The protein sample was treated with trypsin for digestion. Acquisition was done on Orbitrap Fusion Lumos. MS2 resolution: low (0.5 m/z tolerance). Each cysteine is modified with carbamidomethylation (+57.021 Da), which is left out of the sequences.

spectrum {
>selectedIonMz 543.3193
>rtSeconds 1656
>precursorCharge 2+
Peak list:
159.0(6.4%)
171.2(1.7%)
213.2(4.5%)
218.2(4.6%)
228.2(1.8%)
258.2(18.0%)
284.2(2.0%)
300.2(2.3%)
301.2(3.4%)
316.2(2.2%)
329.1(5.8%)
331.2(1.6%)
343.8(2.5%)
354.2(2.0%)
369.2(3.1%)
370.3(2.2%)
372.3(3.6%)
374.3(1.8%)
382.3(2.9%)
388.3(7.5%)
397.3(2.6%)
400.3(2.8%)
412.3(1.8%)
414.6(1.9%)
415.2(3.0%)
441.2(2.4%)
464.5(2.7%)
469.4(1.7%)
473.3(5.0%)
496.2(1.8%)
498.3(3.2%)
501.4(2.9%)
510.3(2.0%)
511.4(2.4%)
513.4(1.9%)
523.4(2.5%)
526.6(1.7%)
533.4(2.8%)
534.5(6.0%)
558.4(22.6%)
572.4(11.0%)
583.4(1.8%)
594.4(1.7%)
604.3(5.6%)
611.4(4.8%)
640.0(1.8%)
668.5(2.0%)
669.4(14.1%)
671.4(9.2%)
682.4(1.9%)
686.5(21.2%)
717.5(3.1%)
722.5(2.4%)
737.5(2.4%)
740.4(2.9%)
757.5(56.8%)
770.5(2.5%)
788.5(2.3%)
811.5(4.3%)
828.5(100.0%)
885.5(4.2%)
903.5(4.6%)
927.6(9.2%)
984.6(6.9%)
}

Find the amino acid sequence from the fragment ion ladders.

The 2+ precursor ion, m/z 543.3193, has neutral mass 1084.624 Da.

y ladder (C-terminus first), start = water + proton (19.018):
y2 218.2: +199.2 = maybe A + K/Q; order not shown
y3 331.2: +113.0 = L/I
y4 388.3: +57.1 = G
y5 501.4: +113.1 = L/I
y6 558.4: +57.0 = G
y7 686.5: +128.1 = K/Q
y8 757.5: +71.0 = A
y9 828.5: +71.0 = A
y10 927.6: +99.1 = V
y11 984.6: +57.0 = G
From the final y ion to the full peptide (MH+): 101.0 = T

b series, reading in from the N-terminus, initial value a proton (1.007):
b2 159.0: +158.0 = maybe A + S, or G + T; order not shown
b3 258.2: +99.2 = V
b4 329.1: +70.9 = A
b5 400.3: +71.2 = A

These steps get as far as TGVAA(K/Q)GLGL(199.2 Da), leaving the gaps open. Each L may be isoleucine.

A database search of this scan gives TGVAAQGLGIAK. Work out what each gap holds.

199.2 Da is AK, whose residues add up to 199.132.
Peptide mass: 1084.624 Da (calculated).

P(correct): 99%
What each peak is: 159.0 -> b2, 218.2 -> y2, 258.2 -> b3, 301.2 -> a4, 329.1 -> b4, 331.2 -> y3, 343.8 -> y7²⁺, 372.3 -> a5, 382.3 -> b5-H2O, 388.3 -> y4, 400.3 -> b5, 501.4 -> y5, 510.3 -> b6-H2O, 558.4 -> y6, 668.5 -> y7-H2O, 669.4 -> y7-NH3, 686.5 -> y7, 737.5 -> b9-H2O, 740.4 -> y8-NH3, 757.5 -> y8, 811.5 -> y9-NH3, 828.5 -> y9, 927.6 -> y10, 984.6 -> y11